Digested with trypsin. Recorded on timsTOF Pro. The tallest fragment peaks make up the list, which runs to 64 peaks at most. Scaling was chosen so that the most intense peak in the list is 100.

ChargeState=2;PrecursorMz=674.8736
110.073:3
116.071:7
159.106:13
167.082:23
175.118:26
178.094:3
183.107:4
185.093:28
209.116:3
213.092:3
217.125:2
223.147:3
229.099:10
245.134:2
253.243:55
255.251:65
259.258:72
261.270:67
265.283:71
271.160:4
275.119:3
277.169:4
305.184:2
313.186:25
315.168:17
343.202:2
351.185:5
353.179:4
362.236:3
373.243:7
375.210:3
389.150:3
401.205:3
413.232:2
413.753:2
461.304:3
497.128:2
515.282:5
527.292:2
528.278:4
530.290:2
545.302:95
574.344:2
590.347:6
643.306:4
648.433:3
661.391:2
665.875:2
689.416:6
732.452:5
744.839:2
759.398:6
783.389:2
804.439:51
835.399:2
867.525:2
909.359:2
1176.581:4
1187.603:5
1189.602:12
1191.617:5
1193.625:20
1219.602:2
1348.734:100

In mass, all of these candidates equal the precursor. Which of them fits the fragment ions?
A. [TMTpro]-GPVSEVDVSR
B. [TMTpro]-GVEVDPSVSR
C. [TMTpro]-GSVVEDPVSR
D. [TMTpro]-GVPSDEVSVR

[TMTpro]-GVEVDPSVSR, option B. For the b and y ions, the match counts are 2 for A, 8 for B, 3 for C and 3 for D.

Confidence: confident
Assignments: y1 (175.118), b1 (362.236), b2 (461.304), y5-18 (527.292), y5-17 (528.278), y5 (545.302), b3 (590.347), y6-17 (643.306), p-18^2 (665.875), b4 (689.416), y7 (759.398), b5 (804.439), p (1348.734)